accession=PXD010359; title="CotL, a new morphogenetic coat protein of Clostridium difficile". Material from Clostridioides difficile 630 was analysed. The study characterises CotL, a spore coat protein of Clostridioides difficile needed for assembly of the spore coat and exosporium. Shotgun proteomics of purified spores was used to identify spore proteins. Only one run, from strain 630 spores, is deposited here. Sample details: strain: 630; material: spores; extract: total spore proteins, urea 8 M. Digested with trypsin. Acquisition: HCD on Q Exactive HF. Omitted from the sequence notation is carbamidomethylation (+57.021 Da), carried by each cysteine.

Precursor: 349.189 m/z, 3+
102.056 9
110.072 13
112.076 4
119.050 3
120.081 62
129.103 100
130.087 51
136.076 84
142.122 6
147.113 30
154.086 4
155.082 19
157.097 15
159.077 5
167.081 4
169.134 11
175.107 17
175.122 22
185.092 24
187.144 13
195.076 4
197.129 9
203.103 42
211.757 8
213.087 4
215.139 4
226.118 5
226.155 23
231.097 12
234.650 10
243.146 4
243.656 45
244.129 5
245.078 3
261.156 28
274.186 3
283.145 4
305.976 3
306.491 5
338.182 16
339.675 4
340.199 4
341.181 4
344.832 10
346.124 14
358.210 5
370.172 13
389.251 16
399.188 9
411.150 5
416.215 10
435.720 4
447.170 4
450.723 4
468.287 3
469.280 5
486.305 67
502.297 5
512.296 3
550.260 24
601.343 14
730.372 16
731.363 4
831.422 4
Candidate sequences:
1. ITTEDPKNK	0.99
Elemental formula: C44H76N12O17 | Bonds covered: 6 of 8 | Protein match: Pyruvate carboxylase (pycA, Q18CA4) | Location: 349-357 | Species: Clostridioides difficile | Residues the ladder does not order: I1-T2, E4-D5
Peak annotations: imm(E) 102.056, y1-H2O 129.103, y1-NH3 130.087, y1 147.113, a2 187.144, b2-H2O 197.129, b2 215.139, y2-H2O 243.146, y4 2+ 243.656, y2-NH3 244.129, y2 261.156, int(PKN) 340.199, int(DPK) 341.181, int(TED) 346.124, y3 389.251, y7 2+ 416.215, int(TTED) 447.170, y4-NH3 469.280, y4 486.305, y6 730.372, y7 831.422